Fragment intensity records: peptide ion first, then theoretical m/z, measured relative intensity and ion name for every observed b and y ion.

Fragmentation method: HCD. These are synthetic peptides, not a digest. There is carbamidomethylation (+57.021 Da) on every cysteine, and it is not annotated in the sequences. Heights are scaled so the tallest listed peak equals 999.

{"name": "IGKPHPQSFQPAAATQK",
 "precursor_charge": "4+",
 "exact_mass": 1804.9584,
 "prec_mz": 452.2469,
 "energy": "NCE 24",
 "mass_to_charge": [560.799, 518.293, 343.695, 447.256, 496.769, 589.330, 686.383, 374.201, 171.113, 376.219, 147.113, 644.844, 423.235, 275.171, 259.650],
 "int": [999, 680, 247, 239, 195, 193, 123, 120, 112, 106, 69, 54, 46, 35, 33],
 "ann": ["b10 2+", "y5", "y7 2+", "y4", "b9 2+", "y6", "y7", "b10 3+", "b2", "y3", "y1", "b12 2+", "b8 2+", "y2", "y5 2+"]}

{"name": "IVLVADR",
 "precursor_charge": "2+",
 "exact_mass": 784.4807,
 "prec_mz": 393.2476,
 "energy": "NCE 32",
 "mass_to_charge": [573.336, 213.160, 175.119, 460.251, 672.404, 361.183, 290.146, 326.244],
 "int": [999, 333, 329, 304, 200, 177, 21, 20],
 "ann": ["y5", "b2", "y1", "y4", "y6", "y3", "y2", "b3"]}

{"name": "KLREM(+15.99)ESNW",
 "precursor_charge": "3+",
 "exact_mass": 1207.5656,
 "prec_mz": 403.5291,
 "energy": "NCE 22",
 "mass_to_charge": [502.745, 205.097, 445.724, 402.208, 803.408, 337.686, 890.440, 398.287, 674.365],
 "int": [999, 178, 103, 47, 9, 8, 8, 8, 6],
 "ann": ["b8 2+", "y1", "b7 2+", "b6 2+", "b6", "b5 2+", "b7", "b3", "b5"]}

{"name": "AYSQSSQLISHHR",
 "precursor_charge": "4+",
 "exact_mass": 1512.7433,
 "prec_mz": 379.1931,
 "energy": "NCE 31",
 "mass_to_charge": [536.269, 649.353, 312.178, 175.119, 449.237, 235.108, 268.638, 398.211, 325.180, 762.437, 225.122, 381.722, 447.218, 322.140, 489.267, 532.783, 445.751],
 "int": [999, 468, 400, 398, 260, 235, 201, 181, 166, 164, 158, 91, 67, 58, 35, 34, 23],
 "ann": ["y4", "y5", "y2", "y1", "y3", "b2", "y4 2+", "y10 3+", "y5 2+", "y6", "y3 2+", "y6 2+", "b12 3+", "b3", "y8 2+", "y9 2+", "y7 2+"]}

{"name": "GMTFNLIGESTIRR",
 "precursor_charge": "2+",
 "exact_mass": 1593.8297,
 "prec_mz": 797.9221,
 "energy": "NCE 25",
 "mass_to_charge": [175.119, 632.384, 1420.725, 777.396, 818.448, 290.117, 703.891, 931.532, 963.460, 664.312, 579.833, 466.270, 653.367],
 "int": [999, 972, 733, 496, 414, 320, 317, 296, 277, 263, 197, 163, 146],
 "ann": ["y1", "y5", "b13", "b7", "y7", "b3", "y12 2+", "y8", "b9", "b6", "y10 2+", "y8 2+", "y11 2+"]}

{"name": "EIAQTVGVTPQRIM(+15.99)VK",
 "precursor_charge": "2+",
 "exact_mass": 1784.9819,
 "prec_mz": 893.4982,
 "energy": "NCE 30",
 "mass_to_charge": [1144.651, 887.513, 988.561, 1243.719, 772.435, 1087.629, 1344.767, 243.134, 543.277, 736.916, 442.230, 147.113, 246.181, 642.346, 1393.780, 1472.825, 572.829, 622.363],
 "int": [999, 546, 499, 429, 353, 226, 215, 197, 183, 85, 77, 65, 62, 57, 51, 49, 48, 44],
 "ann": ["y10", "y7", "y8", "y11", "y14 2+", "y9", "y12", "b2", "b5", "y13 2+", "b4", "y1", "y2", "b6", "b13", "y13", "y10 2+", "y11 2+"]}

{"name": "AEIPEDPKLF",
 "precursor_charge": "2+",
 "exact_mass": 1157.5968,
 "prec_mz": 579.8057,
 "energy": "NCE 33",
 "mass_to_charge": [201.087, 845.440, 504.318, 423.224, 166.086, 619.345, 748.388, 279.170, 314.171, 479.766, 407.265, 958.524, 993.525],
 "int": [999, 868, 742, 738, 157, 88, 78, 71, 68, 64, 52, 44, 14],
 "ann": ["b2", "y7", "y4", "y7 2+", "y1", "y5", "y6", "y2", "b3", "y8 2+", "y3", "y8", "b9"]}

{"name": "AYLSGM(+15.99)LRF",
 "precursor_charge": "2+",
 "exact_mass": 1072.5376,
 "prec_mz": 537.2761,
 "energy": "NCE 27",
 "mass_to_charge": [726.360, 235.108, 839.444, 639.328, 420.226, 348.192, 501.758, 435.224, 322.187, 582.307, 435.271, 166.086, 454.737, 363.684, 908.466, 1002.508, 320.168, 492.245, 752.365],
 "int": [999, 741, 692, 304, 296, 141, 54, 36, 32, 27, 23, 23, 16, 15, 11, 11, 5, 4, 3],
 "ann": ["y6", "b2", "y7", "y5", "y7 2+", "b3", "y8 2+", "b4", "y2", "y4", "y3", "y1", "b8 2+", "y6 2+", "b8", "y8", "y5 2+", "b5", "b7"]}

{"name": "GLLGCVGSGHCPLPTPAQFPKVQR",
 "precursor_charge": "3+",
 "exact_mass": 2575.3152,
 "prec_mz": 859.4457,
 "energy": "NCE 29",
 "mass_to_charge": [1070.611, 535.809, 1268.711, 1147.070, 627.394, 989.010, 634.859, 1038.544, 171.113, 175.119, 1308.619, 774.462, 1098.482, 902.521, 1478.848, 284.197, 1506.719, 1203.612, 586.333, 341.218, 1118.559, 973.558, 975.472, 703.339, 960.499],
 "int": [999, 821, 787, 603, 578, 493, 466, 385, 291, 282, 273, 202, 201, 196, 194, 190, 185, 173, 148, 139, 137, 119, 115, 115, 114],
 "ann": ["y9", "y9 2+", "y11", "y21 2+", "y5", "y18 2+", "y11 2+", "y19 2+", "b2", "y1", "b13", "y6", "b11", "y7", "y13", "b3", "b15", "y22 2+", "y10 2+", "b4", "y20 2+", "y8", "b19 2+", "b14 2+", "y17 2+"]}